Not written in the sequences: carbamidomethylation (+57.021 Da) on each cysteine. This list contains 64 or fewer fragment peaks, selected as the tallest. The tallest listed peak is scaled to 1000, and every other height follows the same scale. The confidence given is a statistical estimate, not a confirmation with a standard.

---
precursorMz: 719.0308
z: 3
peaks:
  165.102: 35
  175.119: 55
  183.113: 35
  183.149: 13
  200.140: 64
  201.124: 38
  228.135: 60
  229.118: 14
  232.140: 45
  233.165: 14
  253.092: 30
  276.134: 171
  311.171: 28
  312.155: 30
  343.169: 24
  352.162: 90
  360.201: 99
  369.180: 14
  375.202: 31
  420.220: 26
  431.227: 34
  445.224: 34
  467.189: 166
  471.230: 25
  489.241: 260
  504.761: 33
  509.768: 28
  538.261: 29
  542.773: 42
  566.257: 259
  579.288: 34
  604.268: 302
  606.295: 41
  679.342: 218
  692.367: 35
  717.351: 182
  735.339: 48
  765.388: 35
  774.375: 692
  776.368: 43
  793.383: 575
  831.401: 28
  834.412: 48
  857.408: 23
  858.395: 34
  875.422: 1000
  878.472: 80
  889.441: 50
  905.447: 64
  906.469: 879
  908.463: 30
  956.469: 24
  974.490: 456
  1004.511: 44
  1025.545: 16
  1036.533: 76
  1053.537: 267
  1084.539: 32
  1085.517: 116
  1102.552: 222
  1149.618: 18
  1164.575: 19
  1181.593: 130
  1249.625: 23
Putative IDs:
1. DVHDVINLFQVTGLDEQGR, probability 0.99
Calculated monoisotopic mass: 2154.0705 Da; Error: +0.0 ppm; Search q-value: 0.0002
What each peak is:
y1: 175.119
internal-VT-18: 183.113
internal-IN-28: 200.140
internal-VT: 201.124
internal-IN: 228.135
internal-LD: 229.118
y2: 232.140
internal-HD: 253.092
internal-FQ: 276.134
y3-17: 343.169
b3: 352.162
y3: 360.201
internal-NLF: 375.202
b8-17^2: 445.224
b4: 467.189
y4-18: 471.230
y4: 489.241
a5: 538.261
y10-18^2: 542.773
b5: 566.257
y5: 604.268
b6: 679.342
y6: 717.351
a7: 765.388
y7: 774.375
b7: 793.383
y8-18: 857.408
y8-17: 858.395
y8: 875.422
a8: 878.472
b8-17: 889.441
b8: 906.469
y9: 974.490
a9: 1025.545
b9: 1053.537
y10-18: 1084.539
y10-17: 1085.517
y10: 1102.552
b10-17: 1164.575
b10: 1181.593
y11: 1249.625

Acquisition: The biological source of the sample is Verticillium dahliae JR2. Recorded for this sample: strain: JR2; material: mycelium; medium: simulated xylem medium; time: 2 days; extract: GFP pull-down eluate. Protein digestion was performed with trypsin. These spectra were measured on Q Exactive HF. Processing: isotope clusters collapsed and converted to charge 1; other peaks left as measured.